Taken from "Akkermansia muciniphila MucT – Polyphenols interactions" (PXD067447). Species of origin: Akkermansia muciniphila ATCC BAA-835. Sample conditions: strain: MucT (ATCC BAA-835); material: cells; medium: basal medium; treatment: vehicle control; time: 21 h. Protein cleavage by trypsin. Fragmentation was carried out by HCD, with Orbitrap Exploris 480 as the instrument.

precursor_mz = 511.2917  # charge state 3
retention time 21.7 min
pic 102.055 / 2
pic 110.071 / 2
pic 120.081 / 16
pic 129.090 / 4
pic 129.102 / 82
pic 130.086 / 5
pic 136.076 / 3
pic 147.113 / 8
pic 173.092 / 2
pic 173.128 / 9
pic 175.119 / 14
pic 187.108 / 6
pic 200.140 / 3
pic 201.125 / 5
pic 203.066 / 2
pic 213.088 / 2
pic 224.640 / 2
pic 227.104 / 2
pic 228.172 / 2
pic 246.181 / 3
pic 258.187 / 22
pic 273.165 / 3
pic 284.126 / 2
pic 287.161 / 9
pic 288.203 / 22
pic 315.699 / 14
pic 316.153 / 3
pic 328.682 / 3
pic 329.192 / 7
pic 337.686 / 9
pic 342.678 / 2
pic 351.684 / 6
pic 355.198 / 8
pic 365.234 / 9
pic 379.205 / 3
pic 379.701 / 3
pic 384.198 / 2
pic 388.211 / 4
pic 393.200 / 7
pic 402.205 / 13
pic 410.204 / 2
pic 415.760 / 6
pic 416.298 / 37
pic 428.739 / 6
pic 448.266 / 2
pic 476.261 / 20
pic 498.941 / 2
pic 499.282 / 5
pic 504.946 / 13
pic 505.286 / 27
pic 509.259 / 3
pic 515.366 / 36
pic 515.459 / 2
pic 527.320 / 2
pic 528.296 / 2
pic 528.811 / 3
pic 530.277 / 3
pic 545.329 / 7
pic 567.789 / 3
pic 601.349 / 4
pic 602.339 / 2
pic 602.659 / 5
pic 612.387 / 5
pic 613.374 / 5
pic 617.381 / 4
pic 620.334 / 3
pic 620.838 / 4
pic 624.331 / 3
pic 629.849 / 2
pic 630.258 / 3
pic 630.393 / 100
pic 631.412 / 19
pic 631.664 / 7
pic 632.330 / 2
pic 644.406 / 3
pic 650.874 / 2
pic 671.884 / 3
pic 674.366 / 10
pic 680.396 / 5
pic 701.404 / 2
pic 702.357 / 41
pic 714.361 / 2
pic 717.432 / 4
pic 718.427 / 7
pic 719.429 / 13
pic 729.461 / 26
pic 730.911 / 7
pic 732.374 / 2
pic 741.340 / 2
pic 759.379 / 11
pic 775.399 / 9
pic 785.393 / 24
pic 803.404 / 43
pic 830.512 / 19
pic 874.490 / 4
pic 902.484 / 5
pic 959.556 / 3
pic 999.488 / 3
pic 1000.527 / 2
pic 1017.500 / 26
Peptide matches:
* ATRFPETVDVKLR, 99%
Calculated mass: 1530.8518 Da
Explained intensity: 65%
Organism: Akkermansia muciniphila
Residues the ladder does not order: none
Ion assignments: 175.119: y(1), 288.203: y(2), 416.298: y(3), 515.366: y(4), 258.187: y(4)++, 630.393: y(5), 315.699: y(5)++, 729.461: y(6), 365.234: y(6)++, 830.512: y(7), 415.760: y(7)++, 959.556: y(8), 528.811: y(9)++, 602.339: y(10)++, 680.396: y(11)++, 730.911: y(12)++, 173.092: b(2), 329.192: b(3), 476.261: b(4), 287.161: b(5)++, 702.357: b(6), 351.684: b(6)++, 803.404: b(7), 402.205: b(7)++, 1017.500: b(9), 509.259: b(9)++, 200.140: y(3)-NH3++, 612.387: y(5)-H2O, 671.884: y(11)-NH3++, 342.678: b(6)-H2O++, 785.393: b(7)-H2O, 393.200: b(7)-H2O++, 999.488: b(9)-H2O, 448.266: a(4), 674.366: a(6), 505.286: prec-H2O+++, 173.128: internal-TV-CO, 201.125: internal-TV, 227.104: internal-PE, 228.172: internal-VK, 102.055: imm. E, 120.081: imm. F